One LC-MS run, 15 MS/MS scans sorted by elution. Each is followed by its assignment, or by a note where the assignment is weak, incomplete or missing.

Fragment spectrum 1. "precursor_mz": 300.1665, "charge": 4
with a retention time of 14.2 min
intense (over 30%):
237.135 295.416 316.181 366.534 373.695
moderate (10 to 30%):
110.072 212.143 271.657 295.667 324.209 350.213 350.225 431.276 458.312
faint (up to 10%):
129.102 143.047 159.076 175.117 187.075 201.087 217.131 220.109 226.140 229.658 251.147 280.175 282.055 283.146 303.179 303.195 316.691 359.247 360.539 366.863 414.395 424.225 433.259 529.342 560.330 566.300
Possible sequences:
* VHITDAEKQR isolated at M+1: confident
PTMs: none; Chemical formula: C50H85N17O17; Calculated monoisotopic mass: 1195.6309 Da; Precursor neutral mass: 1196.637 Da (M+1 peak)
Fragment annotation:
ion	m/z
y1 +R	175.117
y2 +Q	303.179
y3 +K	431.276
y4 +E	560.330
y5(2+) +A	316.181
y6(2+) +D	373.695
y7(2+) +T	424.225
y7(3+)	283.146
y9(3+) +HI	366.534
b2 +VH	237.135
b3 +I	350.213
b4(2+) +T	226.140
b5 +D	566.300
y4-H2O(2+)	271.657
b4-H2O	433.259
b4-H2O(2+)	217.131
prec-H2O(4+)	295.416
prec-NH3(4+)	295.667
int. DA-CO	159.076
int. DA	187.075
int. AE	201.087
Imm-H	110.072
y9(3+) M+1	366.863

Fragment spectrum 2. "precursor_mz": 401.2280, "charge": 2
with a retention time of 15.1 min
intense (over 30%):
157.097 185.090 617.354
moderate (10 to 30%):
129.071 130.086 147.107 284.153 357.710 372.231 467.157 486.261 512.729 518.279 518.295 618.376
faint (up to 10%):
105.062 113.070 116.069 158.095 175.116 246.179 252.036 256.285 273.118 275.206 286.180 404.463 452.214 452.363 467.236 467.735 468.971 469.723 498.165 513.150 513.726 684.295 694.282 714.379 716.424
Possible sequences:
* (+26.02)-SAVNSAVK: likely
Precursor neutral mass: 800.441 Da
Fragment annotation:
ion	m/z
y1 +K	147.107
y2 +V	246.179
y5 +NSA	518.295
y6 +V	617.354
b2 +(+26.02)-SA	185.090
b3 +V	284.153
y1-NH3	130.086
b5-H2O	467.236
a2	157.097
int. NSA	273.118

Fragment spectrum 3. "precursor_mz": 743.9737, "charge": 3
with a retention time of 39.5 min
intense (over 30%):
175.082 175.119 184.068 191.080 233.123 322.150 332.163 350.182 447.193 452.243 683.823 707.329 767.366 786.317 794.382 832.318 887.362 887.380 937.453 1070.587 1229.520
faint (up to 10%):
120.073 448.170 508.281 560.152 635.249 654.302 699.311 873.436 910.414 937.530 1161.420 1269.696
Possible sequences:
* YWPAYVSSN(+0.98)GGC(+57.02)TSSC(+57.02)NYR: likely
* YWPAYVSSNGGC(+57.02)TSSC(+57.02)NYR isolated at M+1: unlikely
A deamidated peptide is hard to tell from a heavier isotope of the unmodified one.
Precursor neutral mass: 2228.899 Da
Fragment annotation under the best match:
ion	m/z
y1 +R	175.119
y3 +NY	452.243
y5 +SC(+57.02)	699.311
y6 +S	786.317
y7 +T	887.362
y10 +GGC(+57.02)	1161.420
b3 +YWP	447.193
a2	322.150
int. PAY	332.163

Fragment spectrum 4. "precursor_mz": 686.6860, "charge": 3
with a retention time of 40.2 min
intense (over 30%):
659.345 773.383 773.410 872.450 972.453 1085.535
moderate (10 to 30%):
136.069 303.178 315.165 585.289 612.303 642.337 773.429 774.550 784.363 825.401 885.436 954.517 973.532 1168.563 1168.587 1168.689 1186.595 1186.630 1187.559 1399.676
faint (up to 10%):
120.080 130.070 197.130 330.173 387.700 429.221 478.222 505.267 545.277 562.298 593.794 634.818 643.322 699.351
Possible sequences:
* (+42.01)-LDRGQSWSLTVNPGTTGAR: possible
Precursor neutral mass: 2057.036 Da
Fragment annotation:
ion	m/z
y3 +GAR	303.178
y5 +TT	505.267
y6 +G	562.298
y7 +P	659.345
y7(2+)	330.173
y8 +N	773.383
y9 +V	872.450
y10 +T	973.532
b5	612.303
b6 +S	699.351
b7 +W	885.436
b8 +S	972.453
b9 +L	1085.535
b10 +T	1186.595
b10(2+)	593.794
b11(2+) +V	643.322
b12 +N	1399.676
y6-NH3	545.277
y7-NH3	642.337
b8-NH3(2+)	478.222
b10-H2O	1168.563
b10-NH3(2+)	585.289
b11-NH3(2+)	634.818
int. TVN	315.165
int. RGQS	429.221

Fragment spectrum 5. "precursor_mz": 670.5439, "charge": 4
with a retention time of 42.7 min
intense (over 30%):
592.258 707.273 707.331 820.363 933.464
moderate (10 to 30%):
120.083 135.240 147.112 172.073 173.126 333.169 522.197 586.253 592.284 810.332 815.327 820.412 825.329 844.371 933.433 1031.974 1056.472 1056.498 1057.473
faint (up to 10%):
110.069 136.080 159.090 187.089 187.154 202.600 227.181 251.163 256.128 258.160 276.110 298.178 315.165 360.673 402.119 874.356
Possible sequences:
* LHFHDC(+57.02)FVN(+0.98)GC(+57.02)DGSVLLDGSDGEK: likely
Precursor neutral mass: 2678.146 Da
Fragment annotation:
ion	m/z
y1 +K	147.112
y3 +GE	333.169
y6 +GSD	592.258
y7 +D	707.273
y8 +L	820.363
y9 +L	933.464
b6	810.332
b8 +FV	1056.472
b9(2+) +N(+0.98)	586.253
y3-H2O	315.165
b14-H2O(2+)	815.327
int. DC(+57.02)FV	522.197
Imm-H	110.069
Imm-F	120.083
b8 M+1	1057.473

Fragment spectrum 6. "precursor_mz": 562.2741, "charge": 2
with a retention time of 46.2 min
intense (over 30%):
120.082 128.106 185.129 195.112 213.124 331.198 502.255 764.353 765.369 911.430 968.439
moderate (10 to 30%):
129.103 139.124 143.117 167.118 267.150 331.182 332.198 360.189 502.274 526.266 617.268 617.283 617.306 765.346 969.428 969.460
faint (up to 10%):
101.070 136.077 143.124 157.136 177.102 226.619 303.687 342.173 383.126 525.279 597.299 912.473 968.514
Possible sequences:
* (+42.01)-LGFFDGNPSK: probable
PTMs: acetylation on the N-terminus; Chemical formula: C52H74N12O16; Calculated monoisotopic mass: 1122.5346 Da; Precursor neutral mass: 1122.534 Da
Fragment annotation:
ion	m/z
y3 +PSK	331.198
y5 +GN	502.255
y6 +D	617.283
y7 +F	764.353
y8 +F	911.430
y9 +G	968.439
b2 +(+42.01)-LG	213.124
b3 +F	360.189
y1-H2O	129.103
b2-H2O	195.112
b3-H2O	342.173
a1	128.106
a2	185.129
a3	332.198
Imm-F	120.082
y7 M+1	765.346
y7 M+1	765.369
y9 M+1	969.428

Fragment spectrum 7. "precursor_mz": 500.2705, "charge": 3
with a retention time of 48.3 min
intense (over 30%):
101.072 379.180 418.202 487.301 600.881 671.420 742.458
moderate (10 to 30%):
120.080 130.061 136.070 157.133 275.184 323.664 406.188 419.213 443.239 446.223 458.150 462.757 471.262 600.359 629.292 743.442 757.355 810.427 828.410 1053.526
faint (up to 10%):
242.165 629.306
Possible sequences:
* (+26.02)-LYDPNQAALQALR: probable
PTMs: an acetaldehyde adduct on the N-terminus; Calculated monoisotopic mass: 1497.7940 Da; Precursor neutral mass: 1497.790 Da
Fragment annotation:
ion	m/z
y4	487.301
y6 +AL	671.420
y7 +A	742.458
b3 +(+26.02)-LYD	418.202
b5 +PN	629.292
b6 +Q	757.355
Imm-Q	101.072
b3 M+1	419.213

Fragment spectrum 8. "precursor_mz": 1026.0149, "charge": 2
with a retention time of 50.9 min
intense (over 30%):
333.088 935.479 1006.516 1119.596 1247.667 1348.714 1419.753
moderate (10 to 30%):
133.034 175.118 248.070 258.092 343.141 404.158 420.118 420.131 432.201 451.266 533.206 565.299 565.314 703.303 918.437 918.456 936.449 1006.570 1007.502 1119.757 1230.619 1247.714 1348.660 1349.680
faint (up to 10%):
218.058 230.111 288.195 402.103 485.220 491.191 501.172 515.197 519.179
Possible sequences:
* LSC(+57.02)GDVATQLAPC(+57.02)INYLR: probable
PTMs: carbamidomethylation on C3 and carbamidomethylation on C13; Chemical formula: C87H143N25O28S2; Calculated monoisotopic mass: 2049.9976 Da; Precursor neutral mass: 2050.015 Da; Specificity: one end was not made by the enzyme
Fragment annotation:
ion	m/z
y1 +R	175.118
y2 +L	288.195
y3 +Y	451.266
y4 +N	565.314
y7 +PC(+57.02)I	935.479
y8 +A	1006.516
y9 +L	1119.596
y10 +Q	1247.667
y11 +T	1348.714
y12 +A	1419.753
b5	533.206
b7 +VA	703.303
y7-NH3	918.456
y10-NH3	1230.619
b3-H2O	343.141
b5-H2O	515.197
int. C(+57.02)G	218.058
int. TQ	230.111
int. SC(+57.02)	248.070
int. PC(+57.02)	258.092
int. C(+57.02)GD	333.088
int. SC(+57.02)GD	420.118
int. PC(+57.02)IN	485.220

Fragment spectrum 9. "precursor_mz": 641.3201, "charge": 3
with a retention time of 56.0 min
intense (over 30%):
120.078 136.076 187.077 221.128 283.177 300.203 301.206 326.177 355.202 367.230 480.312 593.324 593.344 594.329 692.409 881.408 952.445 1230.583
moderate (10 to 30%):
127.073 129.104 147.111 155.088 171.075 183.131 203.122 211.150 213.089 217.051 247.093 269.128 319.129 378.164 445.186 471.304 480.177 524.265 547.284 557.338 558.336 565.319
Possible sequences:
* (+26.02)-AIDPGLVYDADEIDYVK: probable
PTMs: an acetaldehyde adduct on the N-terminus; Calculated monoisotopic mass: 1920.9357 Da; Precursor neutral mass: 1920.938 Da
Fragment annotation:
ion	m/z
y1 +K	147.111
y4 +DYV	524.265
y7 +DEI	881.408
y8 +A	952.445
y10 +YD	1230.583
b2 +(+26.02)-AI	211.150
b3 +D	326.177
b6 +PGL	593.324
b7 +V	692.409
y1-H2O	129.104
int. PGLV	367.230
int. VYD	378.164
Imm-Y	136.076

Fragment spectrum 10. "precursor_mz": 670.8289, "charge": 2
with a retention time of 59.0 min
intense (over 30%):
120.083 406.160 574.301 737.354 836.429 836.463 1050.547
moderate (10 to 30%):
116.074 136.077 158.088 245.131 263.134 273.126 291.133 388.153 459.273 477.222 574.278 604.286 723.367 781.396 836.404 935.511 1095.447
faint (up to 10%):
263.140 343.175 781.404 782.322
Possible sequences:
* (+42.01)-TFDVVYDVAGGR: likely
Precursor neutral mass: 1339.643 Da
Fragment annotation:
ion	m/z
y5	459.273
y6 +D	574.301
y7 +Y	737.354
y8 +V	836.429
y9 +V	935.511
y10 +D	1050.547
b2 +(+42.01)-TF	291.133
b3 +D	406.160
b5 +VV	604.286
y1-NH3	158.088
y4-NH3	343.175
b2-H2O	273.126
b3-H2O	388.153
a1	116.074
a2	263.140
Imm-F	120.083
Imm-Y	136.077

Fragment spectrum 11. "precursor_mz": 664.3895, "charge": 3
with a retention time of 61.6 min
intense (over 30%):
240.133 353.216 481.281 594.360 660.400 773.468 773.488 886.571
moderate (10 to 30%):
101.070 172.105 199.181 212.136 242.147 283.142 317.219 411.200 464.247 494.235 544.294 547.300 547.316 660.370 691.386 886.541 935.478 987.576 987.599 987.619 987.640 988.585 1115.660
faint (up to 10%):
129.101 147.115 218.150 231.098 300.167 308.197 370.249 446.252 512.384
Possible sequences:
* (+26.02)-VNIQLPGQQTLLITEVAK: probable
PTMs: an acetaldehyde adduct on the N-terminus; Calculated monoisotopic mass: 1990.1463 Da; Precursor neutral mass: 1990.147 Da
Fragment annotation:
ion	m/z
y1 +K	147.115
y2 +A	218.150
y3 +V	317.219
y4 +E	446.252
y5 +T	547.316
y6 +I	660.400
y7 +L	773.468
y8 +L	886.571
y9 +T	987.599
y10 +Q	1115.660
b2 +(+26.02)-VN	240.133
b3 +I	353.216
b4 +Q	481.281
b5 +L	594.360
y1-H2O	129.101
b4-NH3	464.247
a2	212.136
int. TE	231.098
int. IQ	242.147
int. PGQ	283.142
int. PGQQ	411.200
Imm-Q	101.070

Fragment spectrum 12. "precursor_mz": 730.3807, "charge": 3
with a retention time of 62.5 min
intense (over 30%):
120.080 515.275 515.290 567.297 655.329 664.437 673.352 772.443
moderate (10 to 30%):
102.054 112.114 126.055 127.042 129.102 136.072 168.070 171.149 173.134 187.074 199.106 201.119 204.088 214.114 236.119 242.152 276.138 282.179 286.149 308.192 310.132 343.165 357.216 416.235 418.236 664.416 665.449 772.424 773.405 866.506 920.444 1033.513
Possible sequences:
* FGACANWLGLVGEVVGTPPSSK: probable
PTMs: none; Chemical formula: C99H153N25O29S; Calculated monoisotopic mass: 2188.0987 Da; Precursor neutral mass: 2188.120 Da
Fragment annotation:
ion	m/z
y4	418.236
y5 +P	515.275
y7 +GT	673.352
y8 +V	772.424
b3 +FGA	276.138
b9	920.444
b10 +L	1033.513
y1-H2O	129.102
y7-H2O	655.329
int. VGE	286.149
int. VVGT	357.216
Imm-E	102.054
Imm-F	120.080

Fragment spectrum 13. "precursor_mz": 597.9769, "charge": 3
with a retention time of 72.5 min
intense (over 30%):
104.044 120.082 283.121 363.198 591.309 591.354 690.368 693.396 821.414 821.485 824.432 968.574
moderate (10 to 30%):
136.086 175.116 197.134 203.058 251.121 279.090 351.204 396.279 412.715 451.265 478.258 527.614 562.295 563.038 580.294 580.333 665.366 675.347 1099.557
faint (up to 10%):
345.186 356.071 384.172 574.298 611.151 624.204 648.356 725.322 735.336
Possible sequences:
* (+26.02)-LGTPGQLMFMVLDTSR: likely
Precursor neutral mass: 1790.909 Da
Fragment annotation:
ion	m/z
y1 +R	175.116
y3 +TS	363.198
y5 +LD	591.309
y6 +V	690.368
y7 +M	821.414
y9 +MF	1099.557
b2 +(+26.02)-LG	197.134
b6	580.294
b7 +L	693.396
b8 +M	824.432
y3-H2O	345.186
y5-NH3	574.298
b6-H2O	562.295
Imm-F	120.082

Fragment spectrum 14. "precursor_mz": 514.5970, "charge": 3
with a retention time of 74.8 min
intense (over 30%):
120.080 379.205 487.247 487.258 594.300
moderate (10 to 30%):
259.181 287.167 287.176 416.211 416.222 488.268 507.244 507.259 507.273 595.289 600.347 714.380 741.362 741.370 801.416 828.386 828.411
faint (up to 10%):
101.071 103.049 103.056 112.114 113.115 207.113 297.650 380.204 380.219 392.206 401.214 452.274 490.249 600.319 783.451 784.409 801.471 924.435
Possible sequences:
* (+26.02)-FLEALNSFSQFGR: probable
PTMs: an acetaldehyde adduct on the N-terminus; Calculated monoisotopic mass: 1540.7674 Da; Precursor neutral mass: 1540.769 Da
Fragment annotation:
ion	m/z
y3 +FGR	379.205
y4 +Q	507.273
y5 +S	594.300
y5(2+)	297.650
y6 +F	741.370
y7 +S	828.411
b2 +(+26.02)-FL	287.176
b3 +E	416.222
b4 +A	487.258
b5 +L	600.347
b6 +N	714.380
b7 +S	801.416
y4-NH3	490.249
y8-H2O	924.435
b7-NH3	784.409
a2	259.181
Imm-Q	101.071
Imm-F	120.080
y3 M+1	380.204
b4 M+1	488.268

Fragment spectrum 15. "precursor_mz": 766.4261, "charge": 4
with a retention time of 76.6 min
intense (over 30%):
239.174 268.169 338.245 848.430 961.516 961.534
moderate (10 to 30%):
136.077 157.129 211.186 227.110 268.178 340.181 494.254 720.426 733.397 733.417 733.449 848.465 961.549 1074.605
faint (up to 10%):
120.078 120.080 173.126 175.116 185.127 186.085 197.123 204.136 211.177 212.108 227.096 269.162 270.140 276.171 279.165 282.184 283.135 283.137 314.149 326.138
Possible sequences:
* (+26.02)-VLVPVAPELLAFDPNTGAGTIIDSGTVITR: unlikely
Precursor neutral mass: 3061.675 Da
Fragment annotation:
ion	m/z
y1 +R	175.116
y2 +T	276.171
y7	733.417
y8 +D	848.430
y9 +I	961.534
y10 +I	1074.605
b2 +(+26.02)-VL	239.174
b3 +V	338.245
a2	211.177
int. LA-CO	157.129
int. LA	185.127
int. GAG	186.085
int. PVA	268.169
int. PEL	340.181
int. PVAPE	494.254
Imm-F	120.080

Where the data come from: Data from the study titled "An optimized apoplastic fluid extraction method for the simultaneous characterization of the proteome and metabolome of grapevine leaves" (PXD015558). The sample material stems from Vitis vinifera. Apoplastic fluid from vacuum-infiltrated leaves; proteins precipitated with ammonium acetate in methanol, separated by 1D gel into two fractions, in-gel trypsin digestion; nanoLC425 Eksigent coupled to a TripleTOF 6600, search against NCBI Vitis vinifera. Experimental condition: material: leaf apoplastic fluid; extract: apoplastic proteins, methanol/ammonium acetate precipitated, in-gel trypsin digest. The peptides result from digestion with trypsin. Spectra from TripleTOF 6600.